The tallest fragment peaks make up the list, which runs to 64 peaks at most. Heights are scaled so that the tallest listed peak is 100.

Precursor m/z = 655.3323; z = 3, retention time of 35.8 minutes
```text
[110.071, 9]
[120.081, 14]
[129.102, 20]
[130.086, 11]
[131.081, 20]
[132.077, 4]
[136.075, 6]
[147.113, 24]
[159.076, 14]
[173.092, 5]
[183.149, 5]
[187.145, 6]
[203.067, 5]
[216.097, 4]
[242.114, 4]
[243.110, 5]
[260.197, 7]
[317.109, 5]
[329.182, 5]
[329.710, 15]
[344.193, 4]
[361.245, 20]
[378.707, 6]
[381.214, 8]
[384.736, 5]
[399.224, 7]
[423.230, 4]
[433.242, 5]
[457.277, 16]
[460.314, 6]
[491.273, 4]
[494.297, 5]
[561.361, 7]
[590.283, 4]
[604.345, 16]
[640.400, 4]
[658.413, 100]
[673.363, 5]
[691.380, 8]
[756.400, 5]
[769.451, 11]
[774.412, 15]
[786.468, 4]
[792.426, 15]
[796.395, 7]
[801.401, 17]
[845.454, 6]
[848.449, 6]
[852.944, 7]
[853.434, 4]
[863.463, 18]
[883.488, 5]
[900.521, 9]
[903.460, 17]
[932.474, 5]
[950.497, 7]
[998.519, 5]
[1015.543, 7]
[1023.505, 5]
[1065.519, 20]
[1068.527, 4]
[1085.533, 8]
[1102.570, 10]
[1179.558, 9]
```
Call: SATLDRIQAC(+57.02)TQQGLSSK - probable
Theoretical neutral mass: 1962.9793 Da | Intensity explained: 20% | Stretches of unproven order: S1-A2, D5-C10, T11-S17
Peak assignments:
```text
[110.071, 9] unassigned
[120.081, 14] unassigned
[129.102, 20] y(1)-H2O
[130.086, 11] y(1)-NH3
[131.081, 20] a(2)
[132.077, 4] unassigned
[136.075, 6] unassigned
[147.113, 24] y(1)
[159.076, 14] b(2)
[173.092, 5] unassigned
[183.149, 5] unassigned
[187.145, 6] unassigned
[203.067, 5] unassigned
[216.097, 4] unassigned
[242.114, 4] b(3)-H2O
[243.110, 5] unassigned
[260.197, 7] unassigned
[317.109, 5] unassigned
[329.182, 5] unassigned
[329.710, 15] unassigned
[344.193, 4] unassigned
[361.245, 20] unassigned
[378.707, 6] unassigned
[381.214, 8] unassigned
[384.736, 5] unassigned
[399.224, 7] unassigned
[423.230, 4] unassigned
[433.242, 5] unassigned
[457.277, 16] unassigned
[460.314, 6] unassigned
[491.273, 4] unassigned
[494.297, 5] unassigned
[561.361, 7] unassigned
[590.283, 4] unassigned
[604.345, 16] unassigned
[640.400, 4] unassigned
[658.413, 100] unassigned
[673.363, 5] unassigned
[691.380, 8] unassigned
[756.400, 5] unassigned
[769.451, 11] unassigned
[774.412, 15] unassigned
[786.468, 4] unassigned
[792.426, 15] unassigned
[796.395, 7] y(14)++
[801.401, 17] unassigned
[845.454, 6] unassigned
[848.449, 6] y(8)
[852.944, 7] y(15)++
[853.434, 4] unassigned
[863.463, 18] unassigned
[883.488, 5] unassigned
[900.521, 9] unassigned
[903.460, 17] y(16)++
[932.474, 5] unassigned
[950.497, 7] unassigned
[998.519, 5] unassigned
[1015.543, 7] unassigned
[1023.505, 5] unassigned
[1065.519, 20] unassigned
[1068.527, 4] unassigned
[1085.533, 8] unassigned
[1102.570, 10] unassigned
[1179.558, 9] unassigned
```
Probably co-isolated: KSQIFSTASDNQPTVTIK, 3+, precursor 655.68. Ions: y(2) 260.197, b(3) 344.193, y(3) 361.245, b(4) 457.277, y(4) 460.314, y(5) 561.361, b(5) 604.345, y(6) 658.413, b(6) 691.380, y(7) 786.468, b(7) 792.426, b(8) 863.463, b(9) 950.497, y(9) 1015.543, b(10) 1065.519, y(10) 1102.570, b(11) 1179.558

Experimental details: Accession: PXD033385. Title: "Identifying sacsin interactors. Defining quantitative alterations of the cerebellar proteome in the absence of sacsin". Organisms in this study: Homo sapiens and Mus musculus. Sample conditions: strain: C57BL/6; material: cerebellum; genotype: wild type; extract: whole tissue lysate (8 M urea); method: Orbitrap Exploris 480. Digestion of the proteins employed trypsin. Fragment ions were generated by HCD.